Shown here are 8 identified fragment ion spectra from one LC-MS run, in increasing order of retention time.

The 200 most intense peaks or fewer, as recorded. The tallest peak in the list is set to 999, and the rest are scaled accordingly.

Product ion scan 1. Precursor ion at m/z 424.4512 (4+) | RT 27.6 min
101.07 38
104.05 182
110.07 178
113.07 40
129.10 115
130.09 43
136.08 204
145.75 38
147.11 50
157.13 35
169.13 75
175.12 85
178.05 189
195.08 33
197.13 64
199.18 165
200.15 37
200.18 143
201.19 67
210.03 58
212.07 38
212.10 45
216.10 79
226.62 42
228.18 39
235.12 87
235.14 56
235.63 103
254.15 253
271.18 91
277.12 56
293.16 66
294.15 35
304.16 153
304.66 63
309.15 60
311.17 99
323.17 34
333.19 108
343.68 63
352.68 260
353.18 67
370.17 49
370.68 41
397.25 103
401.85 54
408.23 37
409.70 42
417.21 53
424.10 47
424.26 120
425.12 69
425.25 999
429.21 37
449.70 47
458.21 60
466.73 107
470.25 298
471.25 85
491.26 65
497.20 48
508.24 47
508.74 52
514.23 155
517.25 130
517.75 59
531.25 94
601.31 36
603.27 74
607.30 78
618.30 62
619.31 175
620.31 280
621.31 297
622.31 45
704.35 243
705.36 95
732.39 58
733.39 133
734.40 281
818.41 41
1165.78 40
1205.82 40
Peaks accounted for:
mz,ion
175.12,y1
333.19,y3
470.25,y4
235.63,y4^2
607.30,y5
304.16,y5^2
704.35,y6
352.68,y6^2
818.41,y7
409.70,y7^2
466.73,y8^2
517.25,y9^2
212.10,b2
311.17,b3
531.25,b5
226.62,y4-18^2
343.68,y6-18^2
458.21,y8-17^2
508.24,y9-18^2
508.74,y9-17^2
195.08,b2-17
293.16,b3-18
294.15,b3-17
514.23,b5-17
169.13,internal PV-28
197.13,internal PV
216.10,internal TN
235.12,internal PH
104.05,imm. M
110.07,imm. H
136.08,imm. Y
304.66,y5^2 isotope
353.18,y6^2 isotope
471.25,y4 isotope
517.75,y9^2 isotope
705.36,y6 isotope
Assignment: NPVYGMTNNPHHTGR - 99%
Chemical formula: C71H107N25O22S
Theoretical neutral mass: 1693.7743 Da
Error: +0.8 ppm

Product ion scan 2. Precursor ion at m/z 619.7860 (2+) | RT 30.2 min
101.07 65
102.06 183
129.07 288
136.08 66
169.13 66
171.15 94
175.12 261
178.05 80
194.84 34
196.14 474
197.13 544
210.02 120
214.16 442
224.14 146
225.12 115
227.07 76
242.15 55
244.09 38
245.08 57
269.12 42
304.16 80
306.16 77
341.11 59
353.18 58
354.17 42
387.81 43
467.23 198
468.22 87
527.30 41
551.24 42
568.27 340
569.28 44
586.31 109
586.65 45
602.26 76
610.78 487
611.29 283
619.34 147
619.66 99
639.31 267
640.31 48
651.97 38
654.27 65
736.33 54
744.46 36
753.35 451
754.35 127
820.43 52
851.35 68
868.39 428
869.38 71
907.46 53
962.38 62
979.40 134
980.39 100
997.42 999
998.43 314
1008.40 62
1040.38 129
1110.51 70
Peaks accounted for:
mz,ion
175.12,y1
304.16,y2
467.23,y3
568.27,y4
639.31,y5
753.35,y6
868.39,y7
997.42,y8
1110.51,y9
242.15,b2
551.24,y4-17
736.33,y6-17
851.35,y7-17
979.40,y8-18
980.39,y8-17
224.14,b2-18
225.12,b2-17
353.18,b3-18
354.17,b3-17
654.27,b6-17
101.07,a1
214.16,a2
610.78,parent-18^2
227.07,internal ED-18
245.08,internal ED
102.06,imm. E
136.08,imm. Y
569.28,y4 isotope
611.29,parent-18^2 isotope
640.31,y5 isotope
754.35,y6 isotope
998.43,y8 isotope
Assignment: QIEDNATYER - 99%
Chemical formula: C51H79N15O21
Theoretical neutral mass: 1237.5575 Da
Error: -0.0 ppm

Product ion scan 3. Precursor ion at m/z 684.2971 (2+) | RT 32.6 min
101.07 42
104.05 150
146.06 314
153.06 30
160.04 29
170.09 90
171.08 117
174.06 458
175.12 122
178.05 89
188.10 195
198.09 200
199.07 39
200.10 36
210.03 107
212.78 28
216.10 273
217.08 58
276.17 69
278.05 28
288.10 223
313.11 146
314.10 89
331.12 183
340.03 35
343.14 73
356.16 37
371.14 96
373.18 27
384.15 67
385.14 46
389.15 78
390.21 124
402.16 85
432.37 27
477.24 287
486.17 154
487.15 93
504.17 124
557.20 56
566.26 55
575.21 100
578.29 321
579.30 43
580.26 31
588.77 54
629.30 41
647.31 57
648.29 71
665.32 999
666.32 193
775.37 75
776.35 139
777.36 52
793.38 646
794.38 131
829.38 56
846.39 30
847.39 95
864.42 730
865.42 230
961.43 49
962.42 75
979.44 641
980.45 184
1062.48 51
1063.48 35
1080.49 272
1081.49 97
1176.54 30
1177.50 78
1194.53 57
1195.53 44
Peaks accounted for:
mz,ion
175.12,y1
276.17,y2
390.21,y3
477.24,y4
578.29,y5
665.32,y6
793.38,y7
864.42,y8
979.44,y9
1080.49,y10
1194.53,y11
174.06,b1
288.10,b2
389.15,b3
504.17,b4
575.21,b5
373.18,y3-17
647.31,y6-18
648.29,y6-17
775.37,y7-18
776.35,y7-17
847.39,y8-17
961.43,y9-18
962.42,y9-17
1062.48,y10-18
1177.50,y11-17
588.77,y11-18^2
371.14,b3-18
486.17,b4-18
487.15,b4-17
557.20,b5-18
146.06,a1
188.10,internal NT-28
198.09,internal NT-18
199.07,internal TD-18
200.10,internal AQ
216.10,internal NT
217.08,internal TD
313.11,internal NTD-18
331.12,internal NTD
402.16,internal NTDA
101.07,imm. Q
104.05,imm. M
579.30,y5 isotope
666.32,y6 isotope
777.36,y7-17 isotope
794.38,y7 isotope
865.42,y8 isotope
980.45,y9 isotope
1063.48,y10-18 isotope
1081.49,y10 isotope
1195.53,y11 isotope
Assignment: [+42.0106]-MNTDAQSTSNTR - 99%
Chemical formula: C51H86N18O24S
Theoretical neutral mass: 1366.5783 Da
Error: +1.0 ppm

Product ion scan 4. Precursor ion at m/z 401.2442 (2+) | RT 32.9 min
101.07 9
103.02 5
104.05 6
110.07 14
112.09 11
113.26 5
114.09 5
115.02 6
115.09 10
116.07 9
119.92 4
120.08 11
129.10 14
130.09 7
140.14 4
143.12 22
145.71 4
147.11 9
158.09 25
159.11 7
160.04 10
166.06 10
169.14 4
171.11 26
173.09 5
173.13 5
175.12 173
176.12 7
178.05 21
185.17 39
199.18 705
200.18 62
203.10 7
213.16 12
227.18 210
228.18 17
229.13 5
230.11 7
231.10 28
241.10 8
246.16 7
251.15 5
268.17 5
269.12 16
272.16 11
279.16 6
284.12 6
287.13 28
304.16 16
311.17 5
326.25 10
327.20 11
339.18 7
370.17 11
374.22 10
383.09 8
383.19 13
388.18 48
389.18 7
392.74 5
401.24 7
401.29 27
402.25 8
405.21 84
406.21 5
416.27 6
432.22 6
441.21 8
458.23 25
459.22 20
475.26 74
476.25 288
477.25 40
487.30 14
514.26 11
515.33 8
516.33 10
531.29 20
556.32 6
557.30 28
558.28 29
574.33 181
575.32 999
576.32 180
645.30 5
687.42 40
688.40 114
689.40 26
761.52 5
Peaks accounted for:
mz,ion
175.12,y1
304.16,y2
405.21,y3
476.25,y4
575.32,y5
688.40,y6
227.18,b2
326.25,b3
158.09,y1-17
287.13,y2-17
388.18,y3-17
458.23,y4-18
459.22,y4-17
230.11,y4-17^2
557.30,y5-18
558.28,y5-17
279.16,y5-18^2
199.18,a2
143.12,internal VA-28
171.11,internal VA
173.09,internal AT
185.17,internal IV-28
203.10,internal TE-28
213.16,internal IV
231.10,internal TE
272.16,internal VAT
112.09,imm. R-17
176.12,y1 isotope
200.18,a2 isotope
228.18,b2 isotope
389.18,y3-17 isotope
406.21,y3 isotope
477.25,y4 isotope
576.32,y5 isotope
689.40,y6 isotope
Assignment: LIVATER - 99%
Chemical formula: C35H64N10O11
Theoretical neutral mass: 800.4756 Da
Error: -2.2 ppm

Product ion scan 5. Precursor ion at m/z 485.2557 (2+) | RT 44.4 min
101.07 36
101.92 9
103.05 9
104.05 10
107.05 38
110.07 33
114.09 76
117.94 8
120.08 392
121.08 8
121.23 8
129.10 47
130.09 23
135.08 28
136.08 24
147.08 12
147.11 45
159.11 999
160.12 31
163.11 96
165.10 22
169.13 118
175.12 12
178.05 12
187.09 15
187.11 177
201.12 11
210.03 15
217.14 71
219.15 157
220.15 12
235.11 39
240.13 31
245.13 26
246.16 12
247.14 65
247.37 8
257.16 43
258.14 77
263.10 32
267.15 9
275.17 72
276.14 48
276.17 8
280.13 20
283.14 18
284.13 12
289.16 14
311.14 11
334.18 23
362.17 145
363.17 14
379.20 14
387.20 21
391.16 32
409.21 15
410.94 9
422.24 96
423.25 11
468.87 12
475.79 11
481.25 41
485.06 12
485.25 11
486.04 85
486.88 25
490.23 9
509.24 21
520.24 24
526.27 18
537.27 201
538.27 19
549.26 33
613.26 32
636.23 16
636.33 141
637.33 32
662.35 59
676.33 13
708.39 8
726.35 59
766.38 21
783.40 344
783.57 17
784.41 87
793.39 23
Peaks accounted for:
mz,ion
147.11,y1
275.17,y2
422.24,y3
537.27,y4
636.33,y5
783.40,y6
187.11,b2
334.18,b3
129.10,y1-18
130.09,y1-17
257.16,y2-18
258.14,y2-17
520.24,y4-17
766.38,y6-17
159.11,a2
219.15,internal VF-28
235.11,internal DF-28
247.14,internal VF
263.10,internal DF
276.14,internal FQ
362.17,internal FVD
391.16,internal DFQ
490.23,internal VDFQ
509.24,internal FVDF
101.07,imm. Q
120.08,imm. F
121.08,imm. F isotope
160.12,a2 isotope
220.15,internal VF-28 isotope
363.17,internal FVD isotope
423.25,y3 isotope
538.27,y4 isotope
784.41,y6 isotope
Assignment: SVFVDFQK - 99%
Chemical formula: C46H68N10O13
Theoretical neutral mass: 968.4967 Da
Error: +0.1 ppm

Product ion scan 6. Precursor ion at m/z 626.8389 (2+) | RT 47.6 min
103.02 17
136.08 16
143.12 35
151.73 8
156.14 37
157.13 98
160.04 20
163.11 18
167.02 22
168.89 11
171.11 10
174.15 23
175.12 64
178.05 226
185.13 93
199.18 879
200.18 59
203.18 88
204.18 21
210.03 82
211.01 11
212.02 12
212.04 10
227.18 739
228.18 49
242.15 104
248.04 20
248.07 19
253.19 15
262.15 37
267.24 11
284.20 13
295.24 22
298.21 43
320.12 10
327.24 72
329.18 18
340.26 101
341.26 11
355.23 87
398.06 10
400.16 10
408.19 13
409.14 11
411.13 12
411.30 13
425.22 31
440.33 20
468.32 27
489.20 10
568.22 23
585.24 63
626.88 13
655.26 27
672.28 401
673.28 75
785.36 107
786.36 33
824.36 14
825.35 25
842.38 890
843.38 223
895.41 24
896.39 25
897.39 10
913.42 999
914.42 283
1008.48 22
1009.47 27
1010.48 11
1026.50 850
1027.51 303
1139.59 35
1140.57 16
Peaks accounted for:
mz,ion
175.12,y1
262.15,y2
425.22,y3
585.24,y4
672.28,y5
785.36,y6
842.38,y7
913.42,y8
1026.50,y9
1139.59,y10
227.18,b2
340.26,b3
411.30,b4
468.32,b5
408.19,y3-17
568.22,y4-17
655.26,y5-17
825.35,y7-17
895.41,y8-18
896.39,y8-17
1009.47,y9-17
199.18,a2
440.33,a5
143.12,internal GI-28
157.13,internal IA-28
171.11,internal GI
185.13,internal IA
242.15,internal IAG
248.07,internal SC[+57.0215]
298.21,internal IIA
329.18,internal AGIS
355.23,internal IIAG
411.13,internal SC[+57.0215]Y
136.08,imm. Y
200.18,a2 isotope
228.18,b2 isotope
341.26,b3 isotope
673.28,y5 isotope
786.36,y6 isotope
843.38,y7 isotope
897.39,y8-17 isotope
914.42,y8 isotope
1010.48,y9-17 isotope
1027.51,y9 isotope
Assignment: LIIAGISC[+57.0215]YSR - 99%
Chemical formula: C55H93N15O16S
Theoretical neutral mass: 1251.6645 Da
Error: -1.0 ppm

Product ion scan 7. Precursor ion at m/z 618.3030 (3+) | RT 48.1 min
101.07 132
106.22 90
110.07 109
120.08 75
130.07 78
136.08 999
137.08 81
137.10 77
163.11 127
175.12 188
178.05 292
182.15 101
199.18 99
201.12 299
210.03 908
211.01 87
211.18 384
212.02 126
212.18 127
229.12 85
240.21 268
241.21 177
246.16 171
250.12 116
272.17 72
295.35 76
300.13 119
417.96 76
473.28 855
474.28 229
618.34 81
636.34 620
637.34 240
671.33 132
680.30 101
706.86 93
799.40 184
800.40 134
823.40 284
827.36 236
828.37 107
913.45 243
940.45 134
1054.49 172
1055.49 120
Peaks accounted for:
mz,ion
175.12,y1
473.28,y4
636.34,y5
799.40,y6
913.45,y7
229.12,b2
680.30,b6
827.36,b7
940.45,b8
1054.49,b9
201.12,a2
101.07,imm. Q
110.07,imm. H
120.08,imm. F
136.08,imm. Y
137.08,imm. Y isotope
474.28,y4 isotope
800.40,y6 isotope
828.37,b7 isotope
1055.49,b9 isotope
Assignment: DLQEHGFINYYGLQR - 99%
Chemical formula: C84H121N23O25
Theoretical neutral mass: 1851.8904 Da
Error: -1.7 ppm

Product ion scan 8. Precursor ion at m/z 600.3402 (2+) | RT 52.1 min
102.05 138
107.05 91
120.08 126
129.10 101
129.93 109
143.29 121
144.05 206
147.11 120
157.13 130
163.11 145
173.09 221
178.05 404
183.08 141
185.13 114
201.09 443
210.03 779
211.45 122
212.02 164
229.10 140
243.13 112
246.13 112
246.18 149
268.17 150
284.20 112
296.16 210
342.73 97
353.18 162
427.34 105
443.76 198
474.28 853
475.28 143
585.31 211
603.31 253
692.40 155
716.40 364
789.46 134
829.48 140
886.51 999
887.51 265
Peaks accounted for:
mz,ion
147.11,y1
246.18,y2
474.28,y4
603.31,y5
716.40,y6
829.48,y7
886.51,y8
443.76,y8^2
201.09,b2
129.10,y1-18
585.31,y5-18
183.08,b2-18
296.16,b3-18
353.18,b4-18
102.05,a1
173.09,a2
157.13,internal AI-28
185.13,internal AI
229.10,internal PM
243.13,internal LE
284.20,internal IGL
475.28,y4 isotope
887.51,y8 isotope
Assignment: EAIGLLEPMVK - 99%
Chemical formula: C54H94N12O16S
Theoretical neutral mass: 1198.6631 Da
Error: +2.2 ppm

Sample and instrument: The protease used was trypsin. MS/MS on Q Exactive, fragmentation by HCD.